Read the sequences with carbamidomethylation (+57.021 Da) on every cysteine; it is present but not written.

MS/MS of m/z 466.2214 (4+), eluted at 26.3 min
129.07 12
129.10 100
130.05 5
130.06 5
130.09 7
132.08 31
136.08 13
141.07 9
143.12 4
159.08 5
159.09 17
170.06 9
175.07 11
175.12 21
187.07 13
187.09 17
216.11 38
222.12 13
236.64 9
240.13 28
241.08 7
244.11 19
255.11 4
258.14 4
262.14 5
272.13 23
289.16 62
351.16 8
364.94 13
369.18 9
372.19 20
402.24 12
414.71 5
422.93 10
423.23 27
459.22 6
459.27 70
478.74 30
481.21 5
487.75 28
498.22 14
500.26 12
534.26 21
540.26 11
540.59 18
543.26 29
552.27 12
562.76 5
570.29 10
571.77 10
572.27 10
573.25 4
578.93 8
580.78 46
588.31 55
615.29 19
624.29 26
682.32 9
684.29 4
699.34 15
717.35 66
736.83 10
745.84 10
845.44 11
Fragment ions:
129.07 → int GA
159.08 → int GE-CO
175.12 → y1
187.07 → int GE
240.13 → int EK-H2O
258.14 → int EK
272.13 → y2-NH3
289.16 → y2
372.19 → b4
402.24 → y3
414.71 → y7-NH3(2+)
423.23 → y7(2+)
459.27 → y4
478.74 → y8-H2O(2+)
487.75 → y8(2+)
540.26 → y15(3+)
540.59 → y15(3+) M+1
543.26 → y9-H2O(2+)
552.27 → y9(2+)
570.29 → y5-H2O
571.77 → y10-H2O(2+)
572.27 → y10-H2O(2+) M+1
573.25 → b12(2+)
580.78 → y10(2+)
588.31 → y5
615.29 → y11-H2O(2+)
624.29 → y11(2+)
684.29 → b8-H2O
699.34 → y6-H2O
717.35 → y6
736.83 → y14-H2O(2+)
745.84 → y14(2+)
845.44 → y7
First choice: GGEKGADSGEEKEEGINR (strong)
Mods: none
Precursor error: +6.2 ppm
Bonds covered: 13 of 17
Protein's organism: Homo sapiens
Precursor neutral mass: 1860.856 Da
Order taken from the database: G1-E3, G5-D7

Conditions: Origin (species): Homo sapiens. Tandem mass spectra were obtained by HCD.